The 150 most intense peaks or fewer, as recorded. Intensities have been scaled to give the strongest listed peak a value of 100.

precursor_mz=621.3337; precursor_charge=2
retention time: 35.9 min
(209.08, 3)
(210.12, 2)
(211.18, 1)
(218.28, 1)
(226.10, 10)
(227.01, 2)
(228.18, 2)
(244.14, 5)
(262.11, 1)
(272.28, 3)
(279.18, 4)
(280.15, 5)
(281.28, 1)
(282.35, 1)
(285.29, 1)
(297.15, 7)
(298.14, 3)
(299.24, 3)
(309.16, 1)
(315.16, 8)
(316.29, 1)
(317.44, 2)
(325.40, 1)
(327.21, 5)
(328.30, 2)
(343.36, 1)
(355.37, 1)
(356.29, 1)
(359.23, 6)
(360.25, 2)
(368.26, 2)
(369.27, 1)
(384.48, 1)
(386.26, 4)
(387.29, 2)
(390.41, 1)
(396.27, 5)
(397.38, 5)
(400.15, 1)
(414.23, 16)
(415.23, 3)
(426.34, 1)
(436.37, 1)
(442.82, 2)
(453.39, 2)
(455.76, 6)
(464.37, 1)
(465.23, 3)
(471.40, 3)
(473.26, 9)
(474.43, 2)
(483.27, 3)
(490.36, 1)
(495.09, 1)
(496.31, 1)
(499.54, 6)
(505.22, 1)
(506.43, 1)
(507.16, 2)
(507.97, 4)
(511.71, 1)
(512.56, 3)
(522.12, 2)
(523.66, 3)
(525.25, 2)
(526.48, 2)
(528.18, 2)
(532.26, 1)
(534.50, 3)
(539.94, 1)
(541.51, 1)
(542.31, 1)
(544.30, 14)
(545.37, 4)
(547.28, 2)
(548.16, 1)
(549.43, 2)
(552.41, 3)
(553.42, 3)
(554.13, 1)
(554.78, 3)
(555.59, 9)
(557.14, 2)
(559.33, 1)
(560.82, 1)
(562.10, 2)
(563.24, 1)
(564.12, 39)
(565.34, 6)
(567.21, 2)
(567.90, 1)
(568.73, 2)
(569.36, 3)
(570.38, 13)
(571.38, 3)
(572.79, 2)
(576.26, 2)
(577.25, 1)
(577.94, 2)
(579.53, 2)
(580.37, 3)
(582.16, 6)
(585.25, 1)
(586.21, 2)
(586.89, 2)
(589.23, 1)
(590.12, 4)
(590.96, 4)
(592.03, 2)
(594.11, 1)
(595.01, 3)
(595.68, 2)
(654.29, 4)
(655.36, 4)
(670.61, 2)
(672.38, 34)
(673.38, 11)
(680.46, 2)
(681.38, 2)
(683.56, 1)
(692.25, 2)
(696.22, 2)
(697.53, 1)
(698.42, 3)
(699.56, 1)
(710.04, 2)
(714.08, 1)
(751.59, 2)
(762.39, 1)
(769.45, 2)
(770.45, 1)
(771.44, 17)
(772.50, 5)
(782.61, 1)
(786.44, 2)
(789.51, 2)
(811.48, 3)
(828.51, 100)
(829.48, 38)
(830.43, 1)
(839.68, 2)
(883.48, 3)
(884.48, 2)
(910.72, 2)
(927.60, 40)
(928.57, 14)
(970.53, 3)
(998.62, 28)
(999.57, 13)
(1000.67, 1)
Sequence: DKAVGVQANSPR
Match confidence: 0.99
Alternatives: none
Modified residues: none; Formula: C51H88N18O18; Bonds covered: 10 of 11; Residues the ladder does not order: P11-R12
Fragment assignments:
272.28,y2
359.23,y3
473.26,y4
544.30,y5
672.38,y6
771.44,y7
828.51,y8
927.60,y9
998.62,y10
564.12,y11 2+
244.14,b2
315.16,b3
414.23,b4
471.40,b5
570.38,b6
698.42,b7
883.48,b9
970.53,b10
654.29,y6-H2O
655.36,y6-NH3
811.48,y8-NH3
226.10,b2-H2O
297.15,b3-H2O
396.27,b4-H2O
552.41,b6-H2O
680.46,b7-H2O
360.25,y3 M+1
415.23,b4 M+1
474.43,y4 M+1
545.37,y5 M+1
571.38,b6 M+1
673.38,y6 M+1
699.56,b7 M+1
772.50,y7 M+1
829.48,y8 M+1
884.48,b9 M+1
928.57,y9 M+1
999.57,y10 M+1

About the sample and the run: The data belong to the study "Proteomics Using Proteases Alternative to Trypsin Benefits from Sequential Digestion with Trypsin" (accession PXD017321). Biological source: Schizosaccharomyces pombe OY26. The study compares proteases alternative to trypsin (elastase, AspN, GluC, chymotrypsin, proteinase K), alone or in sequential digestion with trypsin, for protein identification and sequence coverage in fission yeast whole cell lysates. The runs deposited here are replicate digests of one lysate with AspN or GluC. Recorded for this sample: strain: oy26; material: whole cell lysate; extract: in-gel digest with AspN. Digestion: Asp-N. The mass spectrometer used was LTQ Orbitrap Elite, with CID as the fragmentation method. The fragment scans are low resolution (about ±0.5 m/z).